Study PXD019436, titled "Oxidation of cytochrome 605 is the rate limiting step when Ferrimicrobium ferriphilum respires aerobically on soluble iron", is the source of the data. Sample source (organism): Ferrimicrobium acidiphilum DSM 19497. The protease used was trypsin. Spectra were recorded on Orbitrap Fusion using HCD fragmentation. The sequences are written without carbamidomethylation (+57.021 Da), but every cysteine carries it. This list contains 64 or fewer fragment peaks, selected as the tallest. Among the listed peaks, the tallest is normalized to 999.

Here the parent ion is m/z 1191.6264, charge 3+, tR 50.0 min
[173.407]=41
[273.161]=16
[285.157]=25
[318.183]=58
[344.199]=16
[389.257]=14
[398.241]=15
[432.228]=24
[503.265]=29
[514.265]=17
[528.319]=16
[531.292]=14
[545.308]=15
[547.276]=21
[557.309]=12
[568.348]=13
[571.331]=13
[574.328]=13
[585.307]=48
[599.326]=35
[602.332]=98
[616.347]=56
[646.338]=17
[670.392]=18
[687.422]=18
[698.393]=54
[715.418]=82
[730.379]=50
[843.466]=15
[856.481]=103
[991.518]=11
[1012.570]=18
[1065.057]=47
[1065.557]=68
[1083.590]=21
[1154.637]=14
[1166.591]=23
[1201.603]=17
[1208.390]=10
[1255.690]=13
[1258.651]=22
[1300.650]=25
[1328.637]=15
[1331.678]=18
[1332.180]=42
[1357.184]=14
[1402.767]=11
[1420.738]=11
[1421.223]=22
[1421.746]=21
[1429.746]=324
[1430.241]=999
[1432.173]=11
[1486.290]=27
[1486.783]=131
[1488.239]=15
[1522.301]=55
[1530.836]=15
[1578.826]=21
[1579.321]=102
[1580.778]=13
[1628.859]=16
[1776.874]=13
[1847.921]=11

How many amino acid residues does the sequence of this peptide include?
Length: 34 residues.

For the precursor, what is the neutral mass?
Taking the proton mass 1.00728 off the m/z and then multiplying by 3 gives 3571.857 Da.

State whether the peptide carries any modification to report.
None.

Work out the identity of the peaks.
285.157 [int(VNA)]; 318.183 [b3]; 344.199 [int(PVF)]; 398.241 [int(VNAI)]; 432.228 [int(AFVN)]; 514.265 [b5-NH3]; 528.319 [int(PVFIA)]; 531.292 [b5]; 547.276 [y5]; 585.307 [b6-NH3]; 602.332 [b6]; 646.338 [y6]; 687.422 [a7]; 698.393 [b7-NH3]; 715.418 [b7]; 856.481 [y8]; 1012.570 [y10]; 1065.057 [y20²⁺]; 1065.557 [y20²⁺ isotope]; 1154.637 [y12]; 1201.603 [y23²⁺]; 1255.690 [y13]; 1300.650 [b25-H2O²⁺]; 1331.678 [y25²⁺]; 1332.180 [y25²⁺ isotope]; 1402.767 [y14]; 1420.738 [y27-H2O²⁺]; 1421.223 [y27-NH3²⁺]; 1429.746 [y27²⁺]; 1430.241 [y27²⁺ isotope]; 1486.290 [y28²⁺]; 1578.826 [y30²⁺]; 1628.859 [y16-NH3]

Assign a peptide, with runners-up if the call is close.
1) VAFVNAIPVFIASDPEWADKFTAAGVPIVGDDIK (confidence 99%)